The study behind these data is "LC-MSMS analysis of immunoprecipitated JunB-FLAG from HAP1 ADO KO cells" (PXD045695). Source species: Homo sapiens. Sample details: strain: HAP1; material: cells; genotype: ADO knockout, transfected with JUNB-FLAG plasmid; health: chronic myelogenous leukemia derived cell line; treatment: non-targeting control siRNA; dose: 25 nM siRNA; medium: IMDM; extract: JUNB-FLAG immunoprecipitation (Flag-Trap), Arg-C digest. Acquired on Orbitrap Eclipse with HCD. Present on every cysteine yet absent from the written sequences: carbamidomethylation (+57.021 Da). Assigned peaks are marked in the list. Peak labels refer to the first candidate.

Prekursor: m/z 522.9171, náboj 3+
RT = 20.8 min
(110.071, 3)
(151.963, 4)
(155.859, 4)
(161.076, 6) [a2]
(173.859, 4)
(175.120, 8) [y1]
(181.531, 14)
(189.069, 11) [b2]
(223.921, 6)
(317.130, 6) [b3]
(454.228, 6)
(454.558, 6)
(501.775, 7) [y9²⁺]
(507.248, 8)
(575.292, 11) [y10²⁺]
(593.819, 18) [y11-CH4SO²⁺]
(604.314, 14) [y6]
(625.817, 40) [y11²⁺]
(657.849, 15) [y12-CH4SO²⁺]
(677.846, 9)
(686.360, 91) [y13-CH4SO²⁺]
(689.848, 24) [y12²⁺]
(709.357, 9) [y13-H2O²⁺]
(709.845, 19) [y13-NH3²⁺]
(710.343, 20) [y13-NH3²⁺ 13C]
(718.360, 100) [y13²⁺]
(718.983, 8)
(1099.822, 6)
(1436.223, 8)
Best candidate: MGQTM[Oxidation]ERIGSGVER [confident]
Mods: oxidation on M5
Mass error: +0.3 ppm
Explained intensity: 82%
Cleavages seen: 7 of 13
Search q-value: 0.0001
Protein match: Heterogeneous nuclear ribonucleoprotein M (HNRNPM, P52272)
Species: Homo sapiens
Order taken from the database: E6-I8, G9-E13